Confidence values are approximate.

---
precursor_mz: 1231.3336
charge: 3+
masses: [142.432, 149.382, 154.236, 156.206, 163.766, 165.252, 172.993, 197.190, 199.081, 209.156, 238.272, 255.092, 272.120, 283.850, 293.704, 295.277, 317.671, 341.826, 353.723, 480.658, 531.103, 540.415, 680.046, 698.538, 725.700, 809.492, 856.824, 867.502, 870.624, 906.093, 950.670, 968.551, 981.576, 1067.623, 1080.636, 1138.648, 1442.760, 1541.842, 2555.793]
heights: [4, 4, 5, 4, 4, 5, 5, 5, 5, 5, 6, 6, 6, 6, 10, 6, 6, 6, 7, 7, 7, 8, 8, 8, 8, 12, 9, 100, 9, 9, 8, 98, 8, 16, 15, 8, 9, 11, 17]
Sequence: AQVVLQAVTAVQTANTPLSGTTVSESAVTPAQSPVLR
Match confidence: tentative, 60%
Observed mass: 3690.979 Da
Fragment annotation: 867.502 (y8), 968.551 (y9), 1067.623 (y10), 1138.648 (y11), 809.492 (b8), 981.576 (b10), 1080.636 (b11)

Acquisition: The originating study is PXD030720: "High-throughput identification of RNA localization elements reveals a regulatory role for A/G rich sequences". Sample species: Mus musculus. The sample: material: RNA pull-down eluate from differentiated neuronal cell lysate; extract: desthiobiotinylated RNA affinity purification. Protease used: trypsin. Spectra were acquired on Q Exactive HF. These are deconvoluted peaks, so an ion of higher charge, the precursor included, can appear at its 1+ m/z.